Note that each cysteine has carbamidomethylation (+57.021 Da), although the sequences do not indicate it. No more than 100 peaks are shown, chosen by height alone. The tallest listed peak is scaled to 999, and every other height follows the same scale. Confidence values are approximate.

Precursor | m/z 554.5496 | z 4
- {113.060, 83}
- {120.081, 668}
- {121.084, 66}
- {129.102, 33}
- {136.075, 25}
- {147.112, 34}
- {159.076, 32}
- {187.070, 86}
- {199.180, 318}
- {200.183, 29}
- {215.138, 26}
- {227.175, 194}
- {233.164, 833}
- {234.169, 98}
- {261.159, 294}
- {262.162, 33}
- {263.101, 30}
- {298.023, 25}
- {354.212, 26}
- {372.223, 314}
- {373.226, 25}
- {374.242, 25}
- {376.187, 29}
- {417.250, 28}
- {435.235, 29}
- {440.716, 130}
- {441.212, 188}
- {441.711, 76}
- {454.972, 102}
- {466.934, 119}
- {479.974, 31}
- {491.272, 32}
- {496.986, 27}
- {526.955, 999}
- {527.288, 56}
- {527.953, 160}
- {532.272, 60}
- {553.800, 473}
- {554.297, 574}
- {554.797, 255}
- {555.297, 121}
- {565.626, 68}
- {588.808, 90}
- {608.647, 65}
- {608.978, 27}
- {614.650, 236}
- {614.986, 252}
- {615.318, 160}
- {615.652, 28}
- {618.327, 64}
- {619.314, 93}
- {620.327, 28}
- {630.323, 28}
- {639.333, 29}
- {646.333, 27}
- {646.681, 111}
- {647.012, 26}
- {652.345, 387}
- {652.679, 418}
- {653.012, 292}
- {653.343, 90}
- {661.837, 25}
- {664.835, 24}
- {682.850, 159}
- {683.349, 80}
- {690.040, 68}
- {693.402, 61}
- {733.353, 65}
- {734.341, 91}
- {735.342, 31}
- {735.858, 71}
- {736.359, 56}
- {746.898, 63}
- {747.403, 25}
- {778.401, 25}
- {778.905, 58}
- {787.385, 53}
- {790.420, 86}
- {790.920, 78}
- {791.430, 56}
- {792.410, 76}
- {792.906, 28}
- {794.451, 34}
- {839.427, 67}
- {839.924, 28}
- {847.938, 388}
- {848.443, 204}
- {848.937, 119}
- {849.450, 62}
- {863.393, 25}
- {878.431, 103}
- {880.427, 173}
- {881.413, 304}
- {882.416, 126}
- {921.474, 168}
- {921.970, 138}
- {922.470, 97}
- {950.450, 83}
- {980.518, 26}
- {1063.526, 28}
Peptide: FLLFDSNNRKWTALHPGAK
Chance of being right: 0.99
Alternatives: -
PTMs: none
Chemical formula: C103H155N29O26
Calculated monoisotopic mass: 2214.1698 Da
Precursor error: -0.2 ppm
Bonds covered: 10 of 18
Protein match: UL16-binding protein 1 (ULBP1, Q9BZM6)
Protein positions: 148-166
Species: Homo sapiens
Observed mass: 2214.169 Da
Explained peaks:
120.081,immonium F
121.084,immonium F M+1
129.102,y1-H2O
147.112,y1
199.180,internal-LL-CO
200.183,internal-LL-CO M+1
227.175,internal-LL
233.164,a2
234.169,a2 M+1
261.159,b2
262.162,b2 M+1
263.101,internal-FD
354.212,y4-H2O
372.223,y4
373.226,y4 M+1
374.242,b3
376.187,internal-LFD
565.626,y15^3
614.650,y16^3
614.986,y16^3 M+1
615.318,y16^3 M+2
615.652,y16^3 M+3
618.327,b10^2
652.345,y17^3
652.679,y17^3 M+1
653.012,y17^3 M+2
653.343,y17^3 M+3
690.040,y18^3
693.402,y7
790.420,y14^2
790.920,y14^2 M+1
794.451,y8
839.427,y15-NH3^2
839.924,y15-NH3^2 M+1
847.938,y15^2
848.443,y15^2 M+1
848.937,y15^2 M+2
921.474,y16^2
921.970,y16^2 M+1
922.470,y16^2 M+2
980.518,y9

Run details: The analysed material came from Homo sapiens. Proteins were cut into peptides with trypsin. Note that fragmentation was by HCD.